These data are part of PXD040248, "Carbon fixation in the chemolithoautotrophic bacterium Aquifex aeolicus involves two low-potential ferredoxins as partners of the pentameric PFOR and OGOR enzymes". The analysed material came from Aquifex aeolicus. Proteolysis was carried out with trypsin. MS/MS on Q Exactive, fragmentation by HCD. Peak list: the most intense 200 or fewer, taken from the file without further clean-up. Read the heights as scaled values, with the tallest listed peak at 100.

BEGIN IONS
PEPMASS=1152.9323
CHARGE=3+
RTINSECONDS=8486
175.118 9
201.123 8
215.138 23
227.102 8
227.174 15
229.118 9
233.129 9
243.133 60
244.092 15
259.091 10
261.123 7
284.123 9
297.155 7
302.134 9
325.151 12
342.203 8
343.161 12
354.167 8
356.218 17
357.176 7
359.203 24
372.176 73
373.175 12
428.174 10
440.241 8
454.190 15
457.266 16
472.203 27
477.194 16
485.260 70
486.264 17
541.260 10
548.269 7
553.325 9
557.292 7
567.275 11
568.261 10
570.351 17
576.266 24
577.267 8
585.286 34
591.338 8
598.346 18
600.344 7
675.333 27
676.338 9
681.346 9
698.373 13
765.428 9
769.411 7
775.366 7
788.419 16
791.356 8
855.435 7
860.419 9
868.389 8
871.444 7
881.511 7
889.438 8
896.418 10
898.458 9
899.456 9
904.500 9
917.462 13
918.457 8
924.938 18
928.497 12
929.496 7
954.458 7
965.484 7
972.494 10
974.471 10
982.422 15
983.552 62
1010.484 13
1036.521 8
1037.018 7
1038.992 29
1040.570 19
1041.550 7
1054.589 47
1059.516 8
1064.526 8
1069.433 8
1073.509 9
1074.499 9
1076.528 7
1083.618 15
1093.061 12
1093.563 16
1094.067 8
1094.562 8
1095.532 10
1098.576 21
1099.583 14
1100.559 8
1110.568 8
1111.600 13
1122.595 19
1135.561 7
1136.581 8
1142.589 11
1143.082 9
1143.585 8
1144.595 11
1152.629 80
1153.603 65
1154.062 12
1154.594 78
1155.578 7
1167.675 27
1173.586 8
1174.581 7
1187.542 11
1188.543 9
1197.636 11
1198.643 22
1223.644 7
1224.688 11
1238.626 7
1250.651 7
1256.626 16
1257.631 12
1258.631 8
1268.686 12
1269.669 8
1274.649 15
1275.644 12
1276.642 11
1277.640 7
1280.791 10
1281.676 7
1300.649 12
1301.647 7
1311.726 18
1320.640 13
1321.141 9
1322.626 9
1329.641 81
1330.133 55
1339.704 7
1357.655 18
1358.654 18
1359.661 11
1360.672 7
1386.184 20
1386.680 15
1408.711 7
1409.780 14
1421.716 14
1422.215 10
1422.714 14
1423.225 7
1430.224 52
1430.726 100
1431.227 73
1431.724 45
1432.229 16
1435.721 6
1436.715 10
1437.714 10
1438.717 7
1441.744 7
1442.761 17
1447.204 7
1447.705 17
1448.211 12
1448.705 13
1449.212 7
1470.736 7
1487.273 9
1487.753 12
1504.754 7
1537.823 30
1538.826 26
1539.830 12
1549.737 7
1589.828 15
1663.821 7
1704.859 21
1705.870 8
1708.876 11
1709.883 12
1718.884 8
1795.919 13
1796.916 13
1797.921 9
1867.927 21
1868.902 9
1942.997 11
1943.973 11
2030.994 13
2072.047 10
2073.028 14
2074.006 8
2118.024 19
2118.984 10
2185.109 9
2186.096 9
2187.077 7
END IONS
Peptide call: LEELLPYTDVVIEFSGNPTAAVGHAELTTLEK (99%)
Calculated mass: 3455.7712 Da
Share of listed intensity explained: 36%
Bonds covered: 18 of 31
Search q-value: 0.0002
Protein: 4-hydroxy-tetrahydrodipicolinate reductase (dapB, O67061)
Residues: 63-94
Assigned peaks: 215.138 -> a2, 243.133 -> b2, 342.203 -> internal VIE, 354.167 -> b3-H2O, 356.218 -> internal ELL, 372.176 -> b3, 457.266 -> a4, 477.194 -> internal PYTD, 485.260 -> b4, 486.264 -> b4 M+1, 570.351 -> a5, 576.266 -> internal PYTDV, 577.267 -> internal PYTDV M+1, 591.338 -> y5, 598.346 -> b5, 675.333 -> internal PYTDVV, 676.338 -> internal PYTDVV M+1, 769.411 -> y15^2+, 898.458 -> y18^2+, 904.500 -> y8, 1036.521 -> y20^2+, 1037.018 -> y20^2+ M+1, 1041.550 -> y9, 1093.061 -> y21^2+, 1093.563 -> y21^2+ M+1, 1094.067 -> y21^2+ M+2, 1094.562 -> y21^2+ M+3, 1098.576 -> y10, 1099.583 -> y10 M+1, 1142.589 -> y22^2+, 1143.082 -> y22^2+ M+1, 1143.585 -> y22^2+ M+2, 1155.578 -> b10-H2O, 1173.586 -> b10, 1174.581 -> b10 M+1, 1197.636 -> y11, 1268.686 -> y12, 1339.704 -> y13, 1421.716 -> y27-NH3^2+, 1422.215 -> y27-NH3^2+ M+1, 1422.714 -> y27-NH3^2+ M+2, 1423.225 -> y27-NH3^2+ M+3, 1430.224 -> y27^2+, 1430.726 -> y27^2+ M+1, 1431.227 -> y27^2+ M+2, 1431.724 -> y27^2+ M+3, 1537.823 -> y15, 1538.826 -> y15 M+1, 1539.830 -> y15 M+2, 1663.821 -> y31-NH3^2+, 1708.876 -> y17, 1709.883 -> y17 M+1, 1795.919 -> y18, 1796.916 -> y18 M+1, 1797.921 -> y18 M+2, 1942.997 -> y19, 2072.047 -> y20, 2185.109 -> y21, 2186.096 -> y21 M+1